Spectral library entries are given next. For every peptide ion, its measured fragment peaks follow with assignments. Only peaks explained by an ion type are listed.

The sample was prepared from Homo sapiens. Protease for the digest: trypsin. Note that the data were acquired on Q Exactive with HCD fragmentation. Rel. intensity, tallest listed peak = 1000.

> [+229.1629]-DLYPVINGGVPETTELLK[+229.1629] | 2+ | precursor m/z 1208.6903
[169.1337,69] = internal PV-CO
[197.1289,88] = internal PV
[227.1029,48] = internal PE
[229.0933,40] = internal NGG
[230.1704,304] = intact tag
[310.1398,34] = internal PET-H2O
[310.2130,53] = internal PVI
[328.1504,42] = internal PET
[345.1974,721] = b1
[376.2760,383] = y1
[424.2560,34] = internal PVIN
[430.2868,327] = a2
[458.2817,874] = b2
[489.3604,233] = y2
[558.2418,68] = internal PETTE
[593.3505,360] = a3
[602.4447,179] = y3
[603.3344,33] = b3-H2O
[621.3453,1000] = b3
[671.3262,57] = internal PETTEL
[718.3987,191] = b4
[731.4880,86] = y4
[789.4714,120] = a5
[817.4670,331] = b5
[832.5354,88] = y5
[902.5567,48] = a6
[930.5529,147] = b6
[933.5836,120] = y6
[1044.5961,72] = b7
[1101.6156,44] = b8
[1141.6753,52] = y8-H2O
[1158.6381,149] = b9
[1159.6782,767] = y8
[1229.7111,42] = a10
[1240.6793,27] = b10-NH3
[1257.7047,137] = b10
[1315.7678,52] = y10
[1372.7894,111] = y11
[1469.8018,29] = y12-NH3
[1486.8324,125] = y12
[1599.9174,69] = y13
[1779.0062,26] = y15-NH3
[1796.0361,138] = y15
Est. probability: 99%

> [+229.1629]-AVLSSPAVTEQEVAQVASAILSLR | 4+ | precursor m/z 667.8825
[169.0973,152] = internal PA
[173.1286,69] = internal LS-CO
[175.1191,254] = y1
[183.1129,107] = internal LS-H2O
[200.1032,151] = internal AQ
[201.1237,127] = internal LS
[212.1031,99] = internal ASA-H2O
[230.1137,92] = internal ASA
[230.1704,133] = intact tag
[231.0977,147] = internal TE
[240.0980,173] = internal EQ-H2O
[258.1085,276] = internal EQ
[268.1656,79] = internal PAV
[271.1764,72] = y2-NH3
[299.1716,135] = internal VAQ
[301.2076,201] = b1
[357.1769,96] = internal QEV
[358.2083,91] = y3-NH3
[359.1562,149] = internal TEQ
[372.2812,78] = a2
[375.2353,286] = y3
[400.2760,479] = b2
[471.2916,78] = y4-NH3
[488.1992,126] = internal TEQE
[488.3194,439] = y4
[513.3604,419] = b3
[582.3820,267] = b4-H2O
[600.3922,469] = b4
[659.4298,147] = a5
[672.4409,267] = y6
[687.4244,1000] = b5
[759.4731,734] = y7
[812.5001,76] = y8-H2O
[827.5183,116] = a7
[830.5102,919] = y8
[855.5142,750] = b7
[929.5787,366] = y9
[954.5822,355] = b8
[1055.6301,71] = b9
[1057.6381,207] = y10
[1128.6746,312] = y11
[1184.6755,100] = b10
[1227.7419,114] = y12
Est. probability: 99%

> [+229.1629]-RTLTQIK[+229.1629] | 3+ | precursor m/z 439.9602
[193.6402,47] = b1²⁺
[230.1139,36] = internal TQ
[230.1708,576] = intact tag
[342.2235,42] = b4-H2O²⁺
[351.2292,49] = b4²⁺
[359.2501,34] = y1-NH3
[376.2763,1000] = y1
[415.2589,237] = b5²⁺
[434.2880,46] = precursor-NH3³⁺
[457.8026,49] = y6-H2O²⁺
[470.2931,409] = b2-NH3
[489.3604,495] = y2
[583.3776,302] = b3-NH3
[617.4186,156] = y3
[684.4247,212] = b4-NH3
[701.4551,36] = b4
[718.4679,129] = y4
[801.5156,45] = a5
[812.4840,108] = b5-NH3
[829.5093,144] = b5
Est. probability: 98%

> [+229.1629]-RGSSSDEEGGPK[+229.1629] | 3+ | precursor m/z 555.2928
[230.1700,703] = intact tag
[237.1681,335] = y2²⁺
[376.2759,678] = y1
[410.2110,1000] = b6²⁺
[473.3280,355] = y2
[474.7310,323] = b7²⁺
[530.3483,120] = y3
[539.2554,121] = b8²⁺
[587.3713,397] = y4
[600.3282,84] = b4-NH3
[819.4171,179] = b6
Est. probability: 99%

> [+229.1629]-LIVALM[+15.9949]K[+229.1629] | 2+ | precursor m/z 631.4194
[230.1700,526] = intact tag
[315.2592,170] = a1
[343.2539,445] = b1
[376.2755,186] = y1
[428.3434,84] = a2
[456.3379,376] = b2
[459.3124,157] = y2-CH4SO
[523.3093,12] = y2
[527.4122,78] = a3
[555.4062,218] = b3
[572.3967,135] = y3-CH4SO
[598.4498,13] = a4
[599.4198,1000] = precursor-CH4SO²⁺
[626.4436,250] = b4
[636.3946,11] = y3
[643.4337,217] = y4-CH4SO
[707.4297,40] = y4
[711.5317,46] = a5
[739.5281,118] = b5
[742.5018,203] = y5-CH4SO
[806.5024,23] = y5
[822.5652,32] = b6-CH4SO
[855.5858,157] = y6-CH4SO
[919.5842,25] = y6
Est. probability: 90%
Also possible: [+229.1629]-ILVAIM[+15.9949]K[+229.1629] [5%]